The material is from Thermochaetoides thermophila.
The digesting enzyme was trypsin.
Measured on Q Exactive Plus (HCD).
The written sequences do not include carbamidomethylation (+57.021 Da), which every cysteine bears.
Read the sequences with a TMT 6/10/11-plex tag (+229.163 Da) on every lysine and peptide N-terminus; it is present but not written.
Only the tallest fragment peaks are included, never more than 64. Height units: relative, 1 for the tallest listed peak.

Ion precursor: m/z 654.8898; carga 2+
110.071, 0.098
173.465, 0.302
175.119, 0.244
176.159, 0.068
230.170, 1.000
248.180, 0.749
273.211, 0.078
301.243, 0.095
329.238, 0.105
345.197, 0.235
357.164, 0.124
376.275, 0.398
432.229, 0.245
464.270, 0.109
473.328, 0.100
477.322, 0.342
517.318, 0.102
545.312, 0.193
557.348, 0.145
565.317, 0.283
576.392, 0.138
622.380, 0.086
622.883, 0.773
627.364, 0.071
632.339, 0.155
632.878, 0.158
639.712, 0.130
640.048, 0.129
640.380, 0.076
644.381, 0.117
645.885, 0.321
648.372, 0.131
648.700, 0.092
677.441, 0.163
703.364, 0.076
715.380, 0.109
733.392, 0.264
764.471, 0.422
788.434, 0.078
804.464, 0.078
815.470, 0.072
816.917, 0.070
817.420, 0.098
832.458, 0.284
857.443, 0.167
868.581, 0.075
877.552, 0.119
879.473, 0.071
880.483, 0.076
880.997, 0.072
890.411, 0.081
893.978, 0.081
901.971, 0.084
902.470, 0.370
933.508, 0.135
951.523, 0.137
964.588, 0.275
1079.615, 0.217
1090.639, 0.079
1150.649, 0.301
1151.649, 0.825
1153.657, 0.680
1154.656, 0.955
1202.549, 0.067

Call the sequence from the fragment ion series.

The precursor's neutral mass is 1307.765 Da, given m/z 654.8898 and charge 2+.

Stepping through the y ions from the C-terminus, beginning from water plus a proton (19.018):
y1 376.275: +357.257 = K(+229.16)
y2 477.322: +101.047 = T
y3 576.392: +99.070 = V
y4 677.441: +101.049 = T
y5 764.471: +87.030 = S
y6 877.552: +113.081 = L/I
y7 964.588: +87.036 = S
Remainder from the last y ion to MH+: 344.18 = D with the terminal +229.16

We read the b series from the N-terminus, starting from a proton (1.007):
b1 345.197: +344.190 = D with the terminal +229.16
b2 432.229: +87.032 = S
b3 545.312: +113.083 = L/I
b4 632.339: +87.027 = S
b5 733.392: +101.053 = T
b6 832.458: +99.066 = V
b7 933.508: +101.050 = T
Final b -> MH+ less water: 357.25 = K(+229.16)

Answer: the peptide is DSLSTVTK, with calculated mass 1307.770 Da. The masses do not tell L from I, so that choice is not read from the ladders.

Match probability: 99%
Peak assignments: y1 (376.275) | y2 (477.322) | y3 (576.392) | y4 (677.441) | y5 (764.471) | y6 (877.552) | y7 (964.588) | b1 (345.197) | b2 (432.229) | b3 (545.312) | b4 (632.339) | b5 (733.392) | b6 (832.458) | b7 (933.508) | b5-H2O (715.380) | a3 (517.318) | a6 (804.464) | precursor-H2O(2+) (645.885) | intact tag (230.170)